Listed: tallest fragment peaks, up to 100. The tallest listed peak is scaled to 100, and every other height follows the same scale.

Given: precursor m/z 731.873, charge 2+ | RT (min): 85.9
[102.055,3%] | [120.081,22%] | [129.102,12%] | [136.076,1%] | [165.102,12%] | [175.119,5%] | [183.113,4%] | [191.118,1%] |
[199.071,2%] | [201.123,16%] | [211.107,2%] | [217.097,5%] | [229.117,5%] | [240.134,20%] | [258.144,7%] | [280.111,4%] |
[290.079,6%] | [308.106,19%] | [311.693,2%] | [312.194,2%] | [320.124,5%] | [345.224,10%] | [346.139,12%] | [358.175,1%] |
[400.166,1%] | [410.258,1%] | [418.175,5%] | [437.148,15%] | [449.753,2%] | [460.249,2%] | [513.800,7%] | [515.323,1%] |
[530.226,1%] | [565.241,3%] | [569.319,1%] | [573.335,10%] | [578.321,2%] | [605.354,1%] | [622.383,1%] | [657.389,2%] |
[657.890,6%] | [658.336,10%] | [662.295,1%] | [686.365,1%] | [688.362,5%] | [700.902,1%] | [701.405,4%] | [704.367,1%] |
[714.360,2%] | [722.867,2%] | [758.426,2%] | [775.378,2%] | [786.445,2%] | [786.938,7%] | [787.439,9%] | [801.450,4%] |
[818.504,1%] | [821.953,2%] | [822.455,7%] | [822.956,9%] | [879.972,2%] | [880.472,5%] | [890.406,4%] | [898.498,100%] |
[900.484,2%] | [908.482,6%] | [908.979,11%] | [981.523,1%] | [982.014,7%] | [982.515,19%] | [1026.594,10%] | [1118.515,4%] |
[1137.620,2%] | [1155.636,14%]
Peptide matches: {"FC[Carbamidomethyl]EKPIDLDVAR": 0.99}
Elemental formula: C64H103N17O20S
Theoretical neutral mass: 1461.7286 Da
Bonds covered: 10 of 11
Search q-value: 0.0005
Observed mass: 1461.731 Da
Specificity: one end was not made by the enzyme
Order taken from the database: V10-A11
Ion assignments:
- 898.498: y_8
- 120.081: Imm-F
- 240.134: internal EK-H2O
- 308.106: b_2
- 201.123: internal ID-CO
- 437.148: b_3
- 1155.636: y_10
- 1026.594: y_9
- 345.224: y_3
- 658.336: y_11^2
- 573.335: y_5
- 513.800: y_9^2
- 258.144: internal EK
- 290.079: internal C[Carbamidomethyl]E
- 175.119: y_1
- 229.117: internal ID
- 688.362: y_6
- 418.175: internal C[Carbamidomethyl]EK
- 801.450: y_7
- 1118.515: b_9
- 280.111: a_2
- 890.406: b_7
- 565.241: b_4
- 102.055: Imm-E
- 722.867: precursor-H2O^2
- 578.321: y_10^2
- 1137.620: y_10-H2O
- 449.753: y_8^2
- 460.249: y_4
- 775.378: b_6
- 400.166: internal C[Carbamidomethyl]EK-H2O
- 569.319: y_10-H2O^2
- 662.295: b_5

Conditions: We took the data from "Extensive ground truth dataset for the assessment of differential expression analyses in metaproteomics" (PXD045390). Protease for the digest: trypsin. Note that the data were acquired on Orbitrap Exploris 480 with HCD fragmentation.